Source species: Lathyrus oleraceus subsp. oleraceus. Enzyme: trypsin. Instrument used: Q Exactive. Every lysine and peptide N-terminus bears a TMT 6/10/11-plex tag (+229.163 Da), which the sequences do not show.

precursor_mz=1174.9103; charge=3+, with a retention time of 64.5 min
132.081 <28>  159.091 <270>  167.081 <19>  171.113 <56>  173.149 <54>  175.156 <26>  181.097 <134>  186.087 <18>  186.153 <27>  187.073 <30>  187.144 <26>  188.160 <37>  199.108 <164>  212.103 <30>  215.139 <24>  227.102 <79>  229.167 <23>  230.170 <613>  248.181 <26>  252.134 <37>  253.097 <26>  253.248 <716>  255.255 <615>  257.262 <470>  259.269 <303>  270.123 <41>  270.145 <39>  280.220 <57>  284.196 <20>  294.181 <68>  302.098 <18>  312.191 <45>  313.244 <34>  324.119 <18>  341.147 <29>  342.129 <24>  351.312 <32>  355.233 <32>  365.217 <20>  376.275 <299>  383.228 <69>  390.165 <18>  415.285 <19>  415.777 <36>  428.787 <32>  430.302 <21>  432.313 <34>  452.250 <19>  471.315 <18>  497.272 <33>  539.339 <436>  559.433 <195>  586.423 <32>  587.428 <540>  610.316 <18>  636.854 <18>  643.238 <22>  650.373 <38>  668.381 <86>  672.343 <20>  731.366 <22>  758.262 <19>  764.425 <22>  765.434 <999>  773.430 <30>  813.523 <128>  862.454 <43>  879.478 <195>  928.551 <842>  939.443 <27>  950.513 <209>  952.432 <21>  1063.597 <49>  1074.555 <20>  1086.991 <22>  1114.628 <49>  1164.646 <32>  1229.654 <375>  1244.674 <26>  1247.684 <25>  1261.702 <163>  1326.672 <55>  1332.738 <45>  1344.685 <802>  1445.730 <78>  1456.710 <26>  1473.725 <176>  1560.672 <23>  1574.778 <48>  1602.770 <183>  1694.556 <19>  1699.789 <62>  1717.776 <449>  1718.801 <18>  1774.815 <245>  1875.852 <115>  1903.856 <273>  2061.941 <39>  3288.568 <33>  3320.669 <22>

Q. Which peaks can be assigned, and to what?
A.
y4: 765.434
b4: 928.551
b7: 1344.685
tag ion: 230.170
b1: 587.428
y2: 539.339
b6: 1229.654
y1: 376.275
b12: 1903.856
immonium W: 159.091
b11: 1774.815
y6: 950.513
y5: 879.478
a1: 559.433
b9: 1602.770
b8: 1473.725
int. PT: 199.108
y9: 1261.702
int. PT-H2O: 181.097
b3: 813.523
a12: 1875.852
y3: 668.381
int. PE: 227.102
a8: 1445.730
int. APTI: 383.228
int. PTI-H2O: 294.181
b10-H2O: 1699.789
int. PT-CO: 171.113
b7-H2O: 1326.672
b5: 1114.628
y7: 1063.597
a9: 1574.778
y10: 1332.738
int. PTI: 312.191
y5-NH3: 862.454
int. TAP: 270.145
y3-H2O: 650.373
int. TAP-H2O: 252.134
int. PTIAN: 497.272
y8: 1164.646
int. NP: 212.103
int. NPE: 341.147
b8-NH3: 1456.710
y9-NH3: 1244.674
int. TI-CO: 187.144
int. TI: 215.139
int. PED: 342.129
b14-H2O++: 1086.991
int. PEDWD: 643.238
b12++: 952.432
int. PEDWDD: 758.262
int. PEY: 390.165
int. EDG: 302.098
int. PED-H2O: 324.119
int. AN: 186.087

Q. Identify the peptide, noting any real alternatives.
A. KPEDWDDEEDGEWTAPTIANPEYK (0.99)

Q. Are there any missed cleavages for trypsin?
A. Zero missed sites.

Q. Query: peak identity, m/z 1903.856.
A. m/z: 1903.856 | Ion: b12 | Description: the first 12 residues (KPEDWDDEEDGE), charge 1+